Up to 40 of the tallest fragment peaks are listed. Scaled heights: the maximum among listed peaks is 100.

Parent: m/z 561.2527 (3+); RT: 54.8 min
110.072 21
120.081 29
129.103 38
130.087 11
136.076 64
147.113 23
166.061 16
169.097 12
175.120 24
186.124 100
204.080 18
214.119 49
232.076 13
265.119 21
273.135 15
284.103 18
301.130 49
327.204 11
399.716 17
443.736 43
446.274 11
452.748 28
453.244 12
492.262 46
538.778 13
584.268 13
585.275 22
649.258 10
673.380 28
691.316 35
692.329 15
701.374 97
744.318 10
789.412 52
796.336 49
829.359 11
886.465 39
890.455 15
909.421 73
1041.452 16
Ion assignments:
- y1, 175.120
- y4, 584.268
- y9, 1041.452
- y10++, 585.275
- y12++, 691.316
- b2, 301.130
- a2, 273.135
- immonium H, 110.072
- immonium F, 120.081
- immonium Y, 136.076
Candidate peptides:
* YHPDKGGDEVMFMR | 90%
Modified residues: none | Formula: C73H108N20O22S2 | Precursor error: -1.5 ppm | Bonds covered: 5 of 13 | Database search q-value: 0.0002 | Protein: Translocation protein SEC63 homolog (Sec63, Q8VHE0) | Position in protein: 131-144 | Taxon: Mus musculus | Measured neutral mass: 1680.736 Da

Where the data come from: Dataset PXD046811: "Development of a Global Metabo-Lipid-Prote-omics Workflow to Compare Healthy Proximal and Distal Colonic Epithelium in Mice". This sample is of Mus musculus origin. Recorded for this sample: genotype: wild type; health: healthy. The enzyme used for digestion was trypsin. Instrument: Q Exactive HF-X (fragmentation by HCD).